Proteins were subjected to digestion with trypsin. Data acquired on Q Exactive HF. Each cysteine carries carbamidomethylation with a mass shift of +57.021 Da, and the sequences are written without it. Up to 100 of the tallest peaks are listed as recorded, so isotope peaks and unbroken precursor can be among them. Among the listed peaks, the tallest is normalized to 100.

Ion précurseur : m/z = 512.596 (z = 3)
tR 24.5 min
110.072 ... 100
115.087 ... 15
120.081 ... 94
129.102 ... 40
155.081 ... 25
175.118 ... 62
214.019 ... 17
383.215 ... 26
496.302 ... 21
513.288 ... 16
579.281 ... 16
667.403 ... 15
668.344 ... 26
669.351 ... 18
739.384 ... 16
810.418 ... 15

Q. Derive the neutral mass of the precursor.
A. 1534.766 Da, where the mass equals 3 times (m/z − 1.00728).

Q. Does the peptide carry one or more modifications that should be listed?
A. Nope.

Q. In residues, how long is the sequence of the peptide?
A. The peptide has 15 residues.

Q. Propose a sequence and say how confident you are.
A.
1. TSHPGVFAAGDLAHR (0.99)

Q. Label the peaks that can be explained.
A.
mz,ion
110.072,immonium H
120.081,immonium F
155.081,internal PG
175.118,y1
383.215,y3
496.302,y4
579.281,b6
668.344,y6
669.351,y6 13C
739.384,y7
810.418,y8

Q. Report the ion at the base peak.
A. Identity of m/z 110.072: immonium H - the immonium ion of histidine.

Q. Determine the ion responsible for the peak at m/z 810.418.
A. Ion y8 is the peak at m/z 810.418: the last 8 residues (AAGDLAHR), charge 1+.

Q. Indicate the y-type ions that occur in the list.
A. y1, y3, y4, y6, y7 and y8.

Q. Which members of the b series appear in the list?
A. b6.